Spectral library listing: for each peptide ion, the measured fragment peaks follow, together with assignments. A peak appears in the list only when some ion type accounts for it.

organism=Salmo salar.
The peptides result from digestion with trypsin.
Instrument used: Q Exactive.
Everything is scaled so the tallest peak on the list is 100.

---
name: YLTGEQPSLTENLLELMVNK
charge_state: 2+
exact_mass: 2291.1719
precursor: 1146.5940
ions:
- [159.0763, 31, "internal TG"]
- [187.0709, 16, "internal GE"]
- [249.1594, 61, "a_2"]
- [258.1081, 24, "internal EQ"]
- [261.1550, 46, "y_2"]
- [277.1540, 46, "b_2"]
- [288.1184, 55, "internal TGE"]
- [315.1292, 26, "internal GEQ"]
- [360.2248, 33, "y_3"]
- [378.2030, 20, "b_3"]
- [416.1768, 43, "internal TGEQ"]
- [491.2633, 43, "y_4"]
- [536.2703, 14, "a_5"]
- [546.2563, 18, "b_5-H2O"]
- [564.2664, 23, "b_5"]
- [604.3464, 35, "y_5"]
- [642.3066, 14, "internal PSLTEN"]
- [664.3265, 11, "a_6"]
- [674.3128, 22, "b_6-H2O"]
- [692.3228, 26, "b_6"]
- [715.3773, 10, "y_6-H2O"]
- [733.3883, 35, "y_6"]
- [846.4736, 31, "y_7"]
- [855.9542, 15, "y_15-H2O²⁺"]
- [959.5566, 8, "y_8"]
- [1073.6001, 18, "y_9"]
- [1202.6484, 17, "y_10"]
- [1303.6892, 30, "y_11"]
- [1416.7670, 8, "y_12"]
- [1417.7700, 9, "y_12 isotope"]
- [1503.8096, 12, "y_13"]
- [1582.8568, 6, "y_14-H2O"]
- [1583.8392, 11, "y_14-NH3"]
- [1600.8590, 100, "y_14"]
- [1711.8804, 13, "y_15-NH3"]
Conf.: 0.99

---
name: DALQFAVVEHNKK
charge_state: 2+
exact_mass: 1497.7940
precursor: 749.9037
ions:
- [159.0766, 28, "a_2"]
- [187.0714, 96, "b_2"]
- [272.1617, 24, "a_3"]
- [300.1546, 49, "b_3"]
- [526.3069, 37, "y_4"]
- [754.4196, 81, "y_6"]
- [1054.5667, 34, "y_9-NH3"]
- [1071.5944, 100, "y_9"]
- [1182.6268, 27, "y_10-NH3"]
Conf.: 0.99